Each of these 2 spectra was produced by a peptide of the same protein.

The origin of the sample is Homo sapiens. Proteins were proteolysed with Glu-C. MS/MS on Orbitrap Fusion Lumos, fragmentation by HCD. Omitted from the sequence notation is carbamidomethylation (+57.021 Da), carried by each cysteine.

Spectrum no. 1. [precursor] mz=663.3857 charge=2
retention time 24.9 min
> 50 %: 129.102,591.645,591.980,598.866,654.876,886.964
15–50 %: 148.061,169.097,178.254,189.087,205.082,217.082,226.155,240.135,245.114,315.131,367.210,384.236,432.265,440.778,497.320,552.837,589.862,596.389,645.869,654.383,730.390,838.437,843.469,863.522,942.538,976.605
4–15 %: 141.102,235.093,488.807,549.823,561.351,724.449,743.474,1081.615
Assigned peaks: y1 (148.061) | y2 (205.082) | y3-H2O (315.131) | b3-NH3 (367.210) | b3 (384.236) | b7-NH3++ (432.265) | b7++ (440.778) | b8-NH3++ (488.807) | b8++ (497.320) | y9++ (549.823) | b9-NH3++ (552.837) | b9++ (561.351) | b10++ (589.862) | b5 (596.389) | p-H2O++ (654.383) | p-NH3++ (654.876) | b6 (724.449) | y6 (730.390) | y7 (843.469) | b7-NH3 (863.522) | y8 (942.538) | b8-NH3 (976.605) | y9-NH3 (1081.615)
Candidates, best first:
1. LNRVIQRLQGE [0.99]

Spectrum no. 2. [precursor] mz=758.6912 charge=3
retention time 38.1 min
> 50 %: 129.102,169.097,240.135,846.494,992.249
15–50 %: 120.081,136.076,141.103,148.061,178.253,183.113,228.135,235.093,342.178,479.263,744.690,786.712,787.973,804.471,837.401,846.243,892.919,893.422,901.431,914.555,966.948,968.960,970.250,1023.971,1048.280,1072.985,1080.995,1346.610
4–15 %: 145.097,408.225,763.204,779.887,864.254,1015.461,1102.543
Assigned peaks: Imm-Y (136.076) | y1 (148.061) | b2 (228.135) | b3 (342.178) | y12++ (779.887) | y13++ (837.401) | y14-NH3++ (892.919) | y14-NH3++ M+1 (893.422) | y14++ (901.431) | y15++ (966.948) | y16-NH3++ (1015.461) | y16++ (1023.971) | y17++ (1080.995) | y8 (1102.543) | y10 (1346.610)
Candidates, best first:
1. LNNMQDLVEDYKKKYEDE [0.99]

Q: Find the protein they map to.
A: Keratin, type II cytoskeletal 2 epidermal (KRT2, P35908).

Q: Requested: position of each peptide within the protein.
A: LNNMQDLVEDYKKKYEDE (254-271), LNRVIQRLQGE (399-409).

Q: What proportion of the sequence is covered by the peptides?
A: covered=29; length=639 residues; coverage=5%